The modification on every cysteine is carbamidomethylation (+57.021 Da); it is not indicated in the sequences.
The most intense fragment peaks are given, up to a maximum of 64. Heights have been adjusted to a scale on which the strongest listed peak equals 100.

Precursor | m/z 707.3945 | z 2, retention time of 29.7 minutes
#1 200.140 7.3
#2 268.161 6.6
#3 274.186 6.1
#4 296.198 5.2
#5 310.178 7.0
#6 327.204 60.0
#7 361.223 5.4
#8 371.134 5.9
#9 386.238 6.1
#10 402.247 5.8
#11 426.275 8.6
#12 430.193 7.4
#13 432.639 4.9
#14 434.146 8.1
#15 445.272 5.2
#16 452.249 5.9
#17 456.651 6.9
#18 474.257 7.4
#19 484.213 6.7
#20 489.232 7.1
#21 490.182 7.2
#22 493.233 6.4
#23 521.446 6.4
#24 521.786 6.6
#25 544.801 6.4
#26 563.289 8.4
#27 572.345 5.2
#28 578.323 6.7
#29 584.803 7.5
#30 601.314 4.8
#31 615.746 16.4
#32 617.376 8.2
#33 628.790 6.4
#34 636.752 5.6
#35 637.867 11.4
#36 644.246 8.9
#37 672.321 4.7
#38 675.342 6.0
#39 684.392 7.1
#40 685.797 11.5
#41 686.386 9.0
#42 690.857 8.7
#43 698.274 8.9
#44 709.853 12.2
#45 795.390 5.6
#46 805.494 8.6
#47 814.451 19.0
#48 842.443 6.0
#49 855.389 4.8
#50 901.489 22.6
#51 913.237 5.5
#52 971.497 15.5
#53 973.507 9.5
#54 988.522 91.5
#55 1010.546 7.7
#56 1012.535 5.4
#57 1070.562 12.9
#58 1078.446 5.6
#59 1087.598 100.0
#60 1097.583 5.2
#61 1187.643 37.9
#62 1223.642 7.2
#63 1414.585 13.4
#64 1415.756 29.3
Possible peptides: {"NLVVSSQNGIQVR": "99%"}
Elemental formula: C59H104N20O20; Backbone bonds with an ion: 8 of 12; Measured neutral mass: 1412.774 Da; Stretches of unproven order: N1-V3, G9-I10, V12-R13
Interpreted peaks:
#1 200.140 7.3 a2
#2 268.161 6.6 n/a
#3 274.186 6.1 y2
#4 296.198 5.2 n/a
#5 310.178 7.0 b3-NH3
#6 327.204 60.0 b3
#7 361.223 5.4 n/a
#8 371.134 5.9 n/a
#9 386.238 6.1 n/a
#10 402.247 5.8 y3
#11 426.275 8.6 b4
#12 430.193 7.4 n/a
#13 432.639 4.9 n/a
#14 434.146 8.1 n/a
#15 445.272 5.2 n/a
#16 452.249 5.9 n/a
#17 456.651 6.9 n/a
#18 474.257 7.4 n/a
#19 484.213 6.7 n/a
#20 489.232 7.1 n/a
#21 490.182 7.2 n/a
#22 493.233 6.4 n/a
#23 521.446 6.4 n/a
#24 521.786 6.6 n/a
#25 544.801 6.4 n/a
#26 563.289 8.4 n/a
#27 572.345 5.2 y5
#28 578.323 6.7 n/a
#29 584.803 7.5 n/a
#30 601.314 4.8 n/a
#31 615.746 16.4 n/a
#32 617.376 8.2 n/a
#33 628.790 6.4 n/a
#34 636.752 5.6 n/a
#35 637.867 11.4 n/a
#36 644.246 8.9 n/a
#37 672.321 4.7 n/a
#38 675.342 6.0 n/a
#39 684.392 7.1 n/a
#40 685.797 11.5 n/a
#41 686.386 9.0 y6
#42 690.857 8.7 n/a
#43 698.274 8.9 n/a
#44 709.853 12.2 n/a
#45 795.390 5.6 n/a
#46 805.494 8.6 n/a
#47 814.451 19.0 y7
#48 842.443 6.0 b8
#49 855.389 4.8 n/a
#50 901.489 22.6 y8
#51 913.237 5.5 n/a
#52 971.497 15.5 y9-NH3
#53 973.507 9.5 n/a
#54 988.522 91.5 y9
#55 1010.546 7.7 n/a
#56 1012.535 5.4 b10
#57 1070.562 12.9 y10-NH3
#58 1078.446 5.6 n/a
#59 1087.598 100.0 y10
#60 1097.583 5.2 n/a
#61 1187.643 37.9 n/a
#62 1223.642 7.2 n/a
#63 1414.585 13.4 n/a
#64 1415.756 29.3 n/a

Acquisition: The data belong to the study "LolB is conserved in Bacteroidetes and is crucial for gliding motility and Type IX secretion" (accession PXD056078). In terms of species, the sample is from Flavobacterium johnsoniae. Protease for the digest: trypsin. Acquisition was done on timsTOF Pro.